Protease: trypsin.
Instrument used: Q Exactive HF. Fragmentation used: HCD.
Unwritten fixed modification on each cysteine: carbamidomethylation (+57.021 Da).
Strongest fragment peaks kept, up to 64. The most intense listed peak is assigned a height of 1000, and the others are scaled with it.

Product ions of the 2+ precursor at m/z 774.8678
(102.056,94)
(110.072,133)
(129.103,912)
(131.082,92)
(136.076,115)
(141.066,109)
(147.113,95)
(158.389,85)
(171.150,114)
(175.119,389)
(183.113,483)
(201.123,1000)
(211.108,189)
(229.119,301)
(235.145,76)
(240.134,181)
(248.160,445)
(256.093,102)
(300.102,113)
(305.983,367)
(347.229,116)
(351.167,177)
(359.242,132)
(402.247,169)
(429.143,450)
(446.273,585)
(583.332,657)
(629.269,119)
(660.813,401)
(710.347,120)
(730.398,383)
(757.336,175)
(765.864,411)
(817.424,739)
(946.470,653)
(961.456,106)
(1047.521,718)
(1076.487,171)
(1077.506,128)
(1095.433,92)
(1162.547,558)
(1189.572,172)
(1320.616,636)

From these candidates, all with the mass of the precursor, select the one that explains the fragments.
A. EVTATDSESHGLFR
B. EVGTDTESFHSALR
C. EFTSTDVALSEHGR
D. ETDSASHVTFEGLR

B; EVGTDTESFHSALR.

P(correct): 99%
Interpreted peaks: a1+ (102.056), immonium H (110.072), y1+ (175.119), a2+ (201.123), b2-H2O+ (211.108), b2+ (229.119), y3+ (359.242), y4+ (446.273), y5+ (583.332), y12++ (660.813), y13++ (710.347), y6+ (730.398), precursor-H2O++ (765.864), y7+ (817.424), y8+ (946.470), y9+ (1047.521), y10+ (1162.547), y12+ (1320.616)